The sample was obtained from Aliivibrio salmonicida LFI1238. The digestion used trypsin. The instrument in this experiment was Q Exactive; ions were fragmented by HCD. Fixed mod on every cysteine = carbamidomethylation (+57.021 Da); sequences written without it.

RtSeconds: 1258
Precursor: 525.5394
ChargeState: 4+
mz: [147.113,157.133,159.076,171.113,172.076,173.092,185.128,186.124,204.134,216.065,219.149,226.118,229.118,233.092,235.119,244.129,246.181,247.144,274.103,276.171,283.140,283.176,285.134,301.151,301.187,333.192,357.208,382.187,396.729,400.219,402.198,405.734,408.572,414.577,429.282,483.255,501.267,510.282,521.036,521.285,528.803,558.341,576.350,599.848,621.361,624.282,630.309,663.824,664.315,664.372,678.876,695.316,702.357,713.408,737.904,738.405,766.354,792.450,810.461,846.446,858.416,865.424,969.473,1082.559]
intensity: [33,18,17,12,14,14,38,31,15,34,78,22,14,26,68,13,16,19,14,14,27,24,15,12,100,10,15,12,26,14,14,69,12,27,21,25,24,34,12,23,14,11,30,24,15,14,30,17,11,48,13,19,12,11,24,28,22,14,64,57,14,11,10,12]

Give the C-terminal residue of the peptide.
Lysine, K.

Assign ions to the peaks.
147.113: y1
204.134: y2
301.187: y3
429.282: y4
576.350: y5
713.408: y6
357.208: y6 2+
810.461: y7
405.734: y7 2+
528.803: y9 2+
621.361: y11 2+
414.577: y11 3+
678.876: y12 2+
159.076: b2
274.103: b3
402.198: b4
501.267: b5
630.309: b6
858.416: b8
186.124: y2-H2O
283.176: y3-H2O
483.255: b5-H2O
521.036: precursor-H2O 4+
521.285: precursor-NH3 4+
301.151: internal GDK
333.192: internal GKF
382.187: internal PHF
400.219: internal GDKV
510.282: internal PHFK

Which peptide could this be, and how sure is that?
TGDKVELDGKFVPHFKPGK 99%

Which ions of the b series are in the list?
b2, b3, b4, b5, b6 and b8.